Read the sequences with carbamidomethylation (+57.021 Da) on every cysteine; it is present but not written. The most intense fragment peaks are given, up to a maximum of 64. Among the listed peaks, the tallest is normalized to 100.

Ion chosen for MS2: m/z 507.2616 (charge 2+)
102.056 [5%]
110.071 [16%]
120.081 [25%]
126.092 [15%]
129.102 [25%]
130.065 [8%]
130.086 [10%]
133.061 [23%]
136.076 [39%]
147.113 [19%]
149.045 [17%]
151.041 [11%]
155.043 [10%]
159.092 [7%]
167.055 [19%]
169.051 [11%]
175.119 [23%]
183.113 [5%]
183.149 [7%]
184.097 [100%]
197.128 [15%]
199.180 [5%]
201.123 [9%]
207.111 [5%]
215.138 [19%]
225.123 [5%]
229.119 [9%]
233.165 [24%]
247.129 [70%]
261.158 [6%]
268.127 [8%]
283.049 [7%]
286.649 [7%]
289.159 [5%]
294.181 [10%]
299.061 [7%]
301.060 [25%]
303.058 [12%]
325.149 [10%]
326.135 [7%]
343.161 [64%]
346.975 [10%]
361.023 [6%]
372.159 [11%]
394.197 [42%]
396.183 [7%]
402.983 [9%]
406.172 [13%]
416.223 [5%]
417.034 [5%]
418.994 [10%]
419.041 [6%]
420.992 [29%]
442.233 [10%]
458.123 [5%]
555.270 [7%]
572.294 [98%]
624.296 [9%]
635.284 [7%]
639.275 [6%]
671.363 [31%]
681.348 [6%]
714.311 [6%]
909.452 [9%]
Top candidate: NK[Succinyl]VPWNR 95%
Chemical formula: C45H68N14O13
Bond coverage: 4 of 6
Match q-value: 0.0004
Marked peaks:
  572.294 y4
  343.161 b2
  671.363 y5
  175.119 y1
  325.149 b2-H2O
  442.233 b3
  159.092 Imm-W
  286.649 y4 2+
  555.270 y4-NH3
  326.135 b2-NH3
  289.159 y2

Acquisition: The sample derives from Mus musculus. The study asks how lysine succinylation of brain proteins changes after intracerebral hemorrhage in mice. Hemorrhage was induced by collagenase injection into the left striatum, with saline-injected sham controls. Brain tissue was taken 3 days later for label-free quantitative succinylproteomics, with three biological replicates per group. Recorded for this sample: strain: C57BL/6; material: brain tissue; treatment: sham (saline injection); time: 3 days after surgery; extract: succinyllysine-enriched peptides. Enzymatic digestion was performed using trypsin. The instrument in this experiment was Q Exactive HF; ions were fragmented by HCD.